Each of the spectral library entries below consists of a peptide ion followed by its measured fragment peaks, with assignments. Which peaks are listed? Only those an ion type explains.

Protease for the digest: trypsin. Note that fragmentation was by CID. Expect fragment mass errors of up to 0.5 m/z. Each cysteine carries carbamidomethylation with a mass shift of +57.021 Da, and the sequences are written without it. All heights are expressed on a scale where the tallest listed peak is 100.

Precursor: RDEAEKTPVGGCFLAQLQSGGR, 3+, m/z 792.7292
376.20 22 y4
504.13 27 y5
601.13 31 b5
617.25 36 y6
725.30 22 y14 2+
729.13 46 b6
745.19 63 y7
772.26 73 b14-H2O 2+ or b14-NH3 2+
774.09 95 y15 2+
816.36 100 y8 or b15 2+
880.51 15 b16 2+
888.61 15 y17 2+
929.25 36 y9
1076.47 26 y10
1350.62 19 y13
Match probability: 0.99